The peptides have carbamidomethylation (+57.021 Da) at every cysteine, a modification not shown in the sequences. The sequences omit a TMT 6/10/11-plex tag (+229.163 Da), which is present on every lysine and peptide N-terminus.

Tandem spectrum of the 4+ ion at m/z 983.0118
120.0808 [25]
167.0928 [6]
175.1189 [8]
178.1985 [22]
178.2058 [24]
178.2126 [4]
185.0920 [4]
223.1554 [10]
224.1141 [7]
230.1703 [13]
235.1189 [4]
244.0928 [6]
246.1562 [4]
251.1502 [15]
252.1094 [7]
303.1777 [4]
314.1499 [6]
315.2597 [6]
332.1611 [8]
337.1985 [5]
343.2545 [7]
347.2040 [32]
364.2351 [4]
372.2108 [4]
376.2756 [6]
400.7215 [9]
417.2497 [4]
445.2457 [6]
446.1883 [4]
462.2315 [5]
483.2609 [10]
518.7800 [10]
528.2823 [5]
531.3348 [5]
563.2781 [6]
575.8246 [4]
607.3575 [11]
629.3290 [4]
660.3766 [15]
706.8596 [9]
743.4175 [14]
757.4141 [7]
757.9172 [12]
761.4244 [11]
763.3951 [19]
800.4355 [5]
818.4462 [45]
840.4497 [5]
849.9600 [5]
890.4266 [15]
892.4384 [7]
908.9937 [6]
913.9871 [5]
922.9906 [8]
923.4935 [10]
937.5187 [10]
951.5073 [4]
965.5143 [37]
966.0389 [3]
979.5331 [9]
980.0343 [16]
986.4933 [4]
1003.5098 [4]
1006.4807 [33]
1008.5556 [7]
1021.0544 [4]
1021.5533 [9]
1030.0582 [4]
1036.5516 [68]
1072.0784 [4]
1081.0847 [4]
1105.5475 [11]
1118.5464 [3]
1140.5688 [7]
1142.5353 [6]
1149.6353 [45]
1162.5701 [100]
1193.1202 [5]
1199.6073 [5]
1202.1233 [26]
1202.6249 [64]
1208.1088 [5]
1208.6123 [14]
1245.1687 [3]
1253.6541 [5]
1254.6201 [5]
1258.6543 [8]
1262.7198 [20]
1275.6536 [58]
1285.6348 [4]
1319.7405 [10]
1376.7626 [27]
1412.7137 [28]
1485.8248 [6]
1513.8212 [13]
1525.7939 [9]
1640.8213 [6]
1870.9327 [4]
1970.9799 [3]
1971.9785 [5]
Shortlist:
1) LSTETGFALLGGHPSFLTTQDIHLGVNESLTDTAR at M+1 90%
Modified residues: only the fixed ones | Elemental formula: C170[13C]4H276N45[15N]O57 | Matched intensity: 82% | Bonds covered: 29 of 34 | Observed mass: 3928.018 Da (M+1 peak) | Residues the ladder does not order: S2-T3, P14-F16, T19-Q20, S29-L30
Assigned peaks:
y_1 175.1189
y_2 246.1562
y_3 347.2040
y_4 462.2315
y_5 563.2781
y_7 763.3951
y_8 892.4384
y_9 1006.4807
y_10 1105.5475
y_11 1162.5701
y_12 1275.6536
y_13 1412.7137
y_13++ 706.8596
y_14 1525.7939
y_15 1640.8213
y_18 1970.9799
y_22++ 1208.1088
b_1 343.2545
b_3 531.3348
b_4 660.3766
b_5 761.4244
b_6 818.4462
b_7 965.5143
b_8 1036.5516
b_9 1149.6353
b_10 1262.7198
b_11 1319.7405
b_12 1376.7626
b_13 1513.8212
b_13++ 757.4141
b_16++ 922.9906
b_17++ 979.5331
b_18++ 1030.0582
b_21++ 1202.1233
b_22++ 1258.6543
y_12-H2O++ 629.3290
y_22-NH3++ 1199.6073
b_5-H2O 743.4175
b_6-H2O 800.4355
b_15-H2O++ 840.4497
b_16-H2O++ 913.9871
b_18-H2O++ 1021.0544
b_21-H2O++ 1193.1202
a_1 315.2597
a_7 937.5187
a_8 1008.5556
a_13 1485.8248
int PS 185.0920
int IH-CO 223.1554
int HP 235.1189
int QD 244.0928
int IH 251.1502
int GGH 252.1094
int PSF-H2O 314.1499
int PSF 332.1611
int IHL 364.2351
int PSFL 445.2457
int TTQD 446.1883
Imm-F 120.0808
tag ion 230.1703
b_13++ isotope 757.9172
b_16++ isotope 923.4935
b_17++ isotope 980.0343
b_18-H2O++ isotope 1021.5533
b_21++ isotope 1202.6249
y_22++ isotope 1208.6123
y_18 isotope 1971.9785

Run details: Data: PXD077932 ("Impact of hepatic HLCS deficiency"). Source species: Mus musculus. Conditions of this sample: run type: fraction series; material: liver; genotype: Hlcs floxed; time: 24 h fasted; tmt mix: eGFP-injected control and iCre-injected Hlcs liver knockout; fraction: 10. Protein cleavage by trypsin. MS2 spectra: HCD, acquired on Orbitrap Fusion Lumos.